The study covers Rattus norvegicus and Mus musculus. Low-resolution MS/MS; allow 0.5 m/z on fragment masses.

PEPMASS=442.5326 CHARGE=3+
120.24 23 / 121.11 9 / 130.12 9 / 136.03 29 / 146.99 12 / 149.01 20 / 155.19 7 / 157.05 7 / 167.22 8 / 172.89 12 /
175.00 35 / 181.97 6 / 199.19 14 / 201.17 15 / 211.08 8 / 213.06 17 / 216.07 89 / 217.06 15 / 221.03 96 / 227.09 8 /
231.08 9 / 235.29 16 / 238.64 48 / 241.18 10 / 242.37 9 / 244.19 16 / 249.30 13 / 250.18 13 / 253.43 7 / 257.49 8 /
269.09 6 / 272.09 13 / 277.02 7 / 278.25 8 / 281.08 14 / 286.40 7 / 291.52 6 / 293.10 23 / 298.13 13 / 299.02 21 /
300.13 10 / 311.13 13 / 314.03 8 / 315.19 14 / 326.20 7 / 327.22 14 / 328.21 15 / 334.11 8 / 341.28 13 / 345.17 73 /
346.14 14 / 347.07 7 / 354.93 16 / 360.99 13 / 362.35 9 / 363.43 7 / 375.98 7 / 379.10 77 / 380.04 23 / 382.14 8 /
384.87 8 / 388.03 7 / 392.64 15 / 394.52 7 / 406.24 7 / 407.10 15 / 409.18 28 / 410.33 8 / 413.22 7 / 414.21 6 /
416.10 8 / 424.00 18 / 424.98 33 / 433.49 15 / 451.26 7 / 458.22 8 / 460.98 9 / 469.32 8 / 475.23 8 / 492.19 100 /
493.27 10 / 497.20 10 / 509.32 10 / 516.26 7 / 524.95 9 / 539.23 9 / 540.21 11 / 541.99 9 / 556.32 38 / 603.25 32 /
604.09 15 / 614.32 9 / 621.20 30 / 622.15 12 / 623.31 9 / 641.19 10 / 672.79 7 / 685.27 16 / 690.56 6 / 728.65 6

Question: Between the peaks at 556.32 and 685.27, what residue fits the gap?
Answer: The residue matching the gap of 128.95 is glutamate (E), residue mass 129.04.

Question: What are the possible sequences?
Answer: TNYYVEFSM(+15.99)R
Confidence: 99%

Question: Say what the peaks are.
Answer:
136.03 → Y immonium
157.05 → y1-H2O
175.00 → y1
216.07 → b2
379.10 → b3
380.04 → b3 13C
392.64 → y6^2
409.18 → y3
410.33 → y3 13C
539.23 → y4-NH3
556.32 → y4
641.19 → b5
685.27 → y5

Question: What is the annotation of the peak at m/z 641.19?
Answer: The signal at m/z 641.19 corresponds to b5, namely the first 5 residues (TNYYV), charge 1+.

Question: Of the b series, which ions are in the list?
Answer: b2, b3 and b5.